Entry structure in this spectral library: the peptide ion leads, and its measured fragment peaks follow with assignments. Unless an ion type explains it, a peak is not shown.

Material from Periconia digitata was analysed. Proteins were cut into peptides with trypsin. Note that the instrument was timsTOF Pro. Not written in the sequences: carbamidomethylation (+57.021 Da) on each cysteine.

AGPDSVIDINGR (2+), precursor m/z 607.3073
213.084 | 3 [int(PD)]
270.104 | 3 [int(GPD)]
323.138 | 2 [b4-H2O+]
341.141 | 2 [b4+]
346.177 | 5 [y3+]
428.178 | 8 [b5+]
459.261 | 9 [y4+]
499.245 | 5 [a6+]
509.231 | 14 [b6-H2O+]
527.241 | 9 [b6+]
574.289 | 39 [y5+]
622.315 | 5 [b7-H2O+]
627.295 | 2 [int(PDSVID)]
640.332 | 7 [b7+]
687.374 | 99 [y6+]
755.354 | 5 [b8+]
786.439 | 34 [y7+]
873.477 | 34 [y8+]
988.500 | 17 [y9+]
1085.545 | 100 [y10+]
1142.582 | 19 [y11+]
1213.602 | 79 [p+]
Conf.: confident, 99%

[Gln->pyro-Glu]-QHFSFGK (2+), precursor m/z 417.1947
221.098 | 15 [a2+]
249.095 | 30 [b2+]
351.199 | 10 [y3+]
368.165 | 3 [a3+]
396.162 | 26 [b3+]
438.230 | 54 [y4+]
455.201 | 10 [a4+]
465.183 | 36 [b4-H2O+]
483.195 | 20 [b4+]
585.297 | 93 [y5+]
602.268 | 7 [a5+]
612.257 | 16 [b5-H2O+]
630.263 | 11 [b5+]
669.273 | 3 [b6-H2O+]
687.286 | 22 [b6+]
722.366 | 10 [y6+]
833.386 | 100 [p+]
Conf.: confident, 99%

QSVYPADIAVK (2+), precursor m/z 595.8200
297.152 | 3 [b3-H2O+]
357.208 | 3 [y7++]
438.740 | 2 [y8++]
460.216 | 5 [b4-H2O+]
468.241 | 5 [int(PADIA)]
478.225 | 3 [b4+]
567.312 | 4 [int(PADIAV)]
616.356 | 4 [y6+]
629.285 | 2 [b6-NH3+]
713.417 | 100 [y7+]
743.343 | 5 [b7-H2O+]
856.413 | 1 [b8-H2O+]
876.478 | 27 [y8+]
927.451 | 7 [b9-H2O+]
975.543 | 13 [y9+]
1062.572 | 12 [y10+]
Conf.: confident, 99%